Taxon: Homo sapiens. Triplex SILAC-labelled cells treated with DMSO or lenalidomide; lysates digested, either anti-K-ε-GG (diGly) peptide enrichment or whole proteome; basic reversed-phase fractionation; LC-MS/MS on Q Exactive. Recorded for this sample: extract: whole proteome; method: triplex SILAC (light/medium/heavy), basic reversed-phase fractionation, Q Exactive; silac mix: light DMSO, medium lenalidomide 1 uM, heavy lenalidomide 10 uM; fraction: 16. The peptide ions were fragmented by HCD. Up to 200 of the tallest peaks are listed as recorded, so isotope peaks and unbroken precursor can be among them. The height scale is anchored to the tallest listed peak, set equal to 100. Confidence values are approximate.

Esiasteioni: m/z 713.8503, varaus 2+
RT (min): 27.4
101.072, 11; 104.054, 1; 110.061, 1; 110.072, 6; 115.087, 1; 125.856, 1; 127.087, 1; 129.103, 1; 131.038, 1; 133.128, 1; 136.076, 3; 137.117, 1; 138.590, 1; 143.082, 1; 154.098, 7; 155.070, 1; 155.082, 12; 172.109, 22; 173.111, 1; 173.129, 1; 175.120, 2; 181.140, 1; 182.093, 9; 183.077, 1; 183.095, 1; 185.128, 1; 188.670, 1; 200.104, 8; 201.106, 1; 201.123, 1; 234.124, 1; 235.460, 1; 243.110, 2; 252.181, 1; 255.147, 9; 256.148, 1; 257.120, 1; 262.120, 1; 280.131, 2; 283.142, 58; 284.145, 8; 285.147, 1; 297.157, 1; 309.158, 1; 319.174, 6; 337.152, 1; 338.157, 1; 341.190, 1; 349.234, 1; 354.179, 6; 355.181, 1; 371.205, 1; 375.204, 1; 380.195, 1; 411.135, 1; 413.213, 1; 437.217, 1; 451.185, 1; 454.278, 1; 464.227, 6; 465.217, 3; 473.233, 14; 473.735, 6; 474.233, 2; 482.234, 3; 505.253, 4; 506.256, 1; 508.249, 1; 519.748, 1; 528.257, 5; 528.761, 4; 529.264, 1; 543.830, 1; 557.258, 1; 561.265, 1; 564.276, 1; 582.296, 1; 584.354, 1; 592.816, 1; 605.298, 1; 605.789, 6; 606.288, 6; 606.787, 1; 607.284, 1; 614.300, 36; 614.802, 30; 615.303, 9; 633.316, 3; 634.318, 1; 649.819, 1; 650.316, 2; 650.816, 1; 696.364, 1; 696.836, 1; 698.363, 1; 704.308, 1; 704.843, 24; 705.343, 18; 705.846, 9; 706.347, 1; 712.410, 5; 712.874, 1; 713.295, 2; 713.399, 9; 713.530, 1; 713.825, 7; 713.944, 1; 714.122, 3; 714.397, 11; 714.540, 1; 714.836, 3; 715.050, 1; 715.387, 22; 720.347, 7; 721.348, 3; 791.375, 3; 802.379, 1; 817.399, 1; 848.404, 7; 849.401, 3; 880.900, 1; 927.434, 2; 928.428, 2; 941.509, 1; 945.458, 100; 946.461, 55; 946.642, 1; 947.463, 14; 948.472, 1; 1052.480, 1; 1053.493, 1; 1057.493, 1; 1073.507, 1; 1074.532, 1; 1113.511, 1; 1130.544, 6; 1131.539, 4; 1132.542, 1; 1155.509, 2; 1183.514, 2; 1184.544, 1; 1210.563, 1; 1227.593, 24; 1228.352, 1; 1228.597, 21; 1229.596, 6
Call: QAPGQPGASQWGSR
Estimated confidence: 99%
Modifications: none; Calculated mass: 1425.6749 Da; Error: +7.8 ppm; Intensity explained: 80%; Backbone bonds with an ion: 12 of 13; Source protein: DAZ-associated protein 1 (DAZAP1, Q96EP5)
Peak annotations: [(175.12, "y1+"), (319.17, "y3+"), (505.25, "y4+"), (633.32, "y5+"), (720.35, "y6+"), (791.38, "y7+"), (848.40, "y8+"), (945.46, "y9+"), (473.23, "y9++"), (1073.51, "y10+"), (1130.54, "y11+"), (1227.59, "y12+"), (614.30, "y12++"), (649.82, "y13++"), (200.10, "b2+"), (297.16, "b3+"), (354.18, "b4+"), (482.23, "b5+"), (528.26, "y10-H2O++"), (1113.51, "y11-NH3+"), (557.26, "y11-NH3++"), (1210.56, "y12-NH3+"), (605.30, "y12-H2O++"), (605.79, "y12-NH3++"), (182.09, "b2-H2O+"), (183.08, "b2-NH3+"), (280.13, "b3-NH3+"), (337.15, "b4-NH3+"), (464.23, "b5-H2O+"), (465.22, "b5-NH3+"), (101.07, "a1+"), (172.11, "a2+"), (704.84, "precursor-H2O++"), (127.09, "int PG-CO"), (155.08, "int PG"), (283.14, "int PGQ"), (380.20, "int PGQP"), (437.22, "int PGQPG"), (173.11, "a2+ isotope"), (183.10, "b2-H2O+ isotope"), (201.11, "b2+ isotope"), (284.15, "int PGQ isotope"), (285.15, "int PGQ 2nd isotope"), (355.18, "b4+ isotope"), (473.74, "y9++ isotope"), (474.23, "y9++ 2nd isotope"), (506.26, "y4+ isotope"), (528.76, "y10-H2O++ isotope"), (529.26, "y10-H2O++ 2nd isotope"), (606.29, "y12-NH3++ isotope"), (606.79, "y12-NH3++ 2nd isotope"), (607.28, "y12-NH3++ 3rd isotope"), (614.80, "y12++ isotope"), (615.30, "y12++ 2nd isotope"), (634.32, "y5+ isotope"), (705.34, "precursor-H2O++ isotope"), (705.85, "precursor-H2O++ 2nd isotope"), (706.35, "precursor-H2O++ 3rd isotope"), (721.35, "y6+ isotope"), (849.40, "y8+ isotope"), (946.46, "y9+ isotope"), (947.46, "y9+ 2nd isotope"), (948.47, "y9+ 3rd isotope"), (1131.54, "y11+ isotope"), (1132.54, "y11+ 2nd isotope"), (1228.60, "y12+ isotope"), (1229.60, "y12+ 2nd isotope")]